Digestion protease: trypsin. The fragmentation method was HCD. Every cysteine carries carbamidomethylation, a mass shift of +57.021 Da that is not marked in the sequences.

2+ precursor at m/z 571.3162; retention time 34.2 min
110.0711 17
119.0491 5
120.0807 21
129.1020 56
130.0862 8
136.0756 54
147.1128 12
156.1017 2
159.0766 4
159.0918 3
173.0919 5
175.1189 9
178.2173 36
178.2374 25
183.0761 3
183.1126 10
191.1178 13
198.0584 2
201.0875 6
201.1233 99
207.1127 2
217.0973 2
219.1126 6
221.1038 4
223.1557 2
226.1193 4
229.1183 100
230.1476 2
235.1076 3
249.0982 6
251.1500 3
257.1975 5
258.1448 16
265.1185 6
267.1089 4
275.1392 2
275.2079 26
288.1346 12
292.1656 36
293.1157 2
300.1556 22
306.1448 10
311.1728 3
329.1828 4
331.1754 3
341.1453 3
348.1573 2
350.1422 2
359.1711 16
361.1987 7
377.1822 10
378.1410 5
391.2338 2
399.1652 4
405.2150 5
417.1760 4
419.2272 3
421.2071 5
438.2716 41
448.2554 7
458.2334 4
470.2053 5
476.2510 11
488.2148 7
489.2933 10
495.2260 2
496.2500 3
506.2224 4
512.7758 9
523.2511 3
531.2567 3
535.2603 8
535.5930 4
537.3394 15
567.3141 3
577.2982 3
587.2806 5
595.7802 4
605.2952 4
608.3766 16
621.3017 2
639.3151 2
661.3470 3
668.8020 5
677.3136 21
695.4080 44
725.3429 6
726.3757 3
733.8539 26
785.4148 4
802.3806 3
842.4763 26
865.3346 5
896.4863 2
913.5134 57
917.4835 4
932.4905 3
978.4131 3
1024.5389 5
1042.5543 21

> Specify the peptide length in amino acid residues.
Peptide length = 10 residues.

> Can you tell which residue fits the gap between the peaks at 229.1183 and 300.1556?
A difference of 71.0373 is observed; it matches alanine (A), residue mass 71.0371.

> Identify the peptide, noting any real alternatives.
{"VEAFSAVYKK": "99%"}

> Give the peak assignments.
120.0807  imm F
129.1020  y1-H2O
130.0862  y1-NH3
136.0756  imm Y
147.1128  y1
159.0766  internal-SA
173.0919  internal-EA-CO
183.0761  internal-EA-H2O
191.1178  internal-AF-CO
201.0875  internal-EA
201.1233  a2
207.1127  internal-FS-CO
217.0973  internal-FS-H2O
219.1126  internal-AF
229.1183  b2
235.1076  internal-FS
257.1975  y2-H2O
258.1448  internal-SAV
275.2079  y2
288.1346  internal-AFS-H2O
292.1656  internal-YK
300.1556  b3
306.1448  internal-AFS
348.1573  internal-EAF
377.1822  internal-AFSA
391.2338  internal-VYK
405.2150  internal-FSAV
421.2071  internal-SAVY
438.2716  y3
448.2554  y8-H2O²⁺
512.7758  y9-H2O²⁺
537.3394  y4
577.2982  a6
587.2806  b6-H2O
605.2952  b6
608.3766  y5
695.4080  y6
842.4763  y7
896.4863  y8-NH3
913.5134  y8
1024.5389  y9-H2O
1042.5543  y9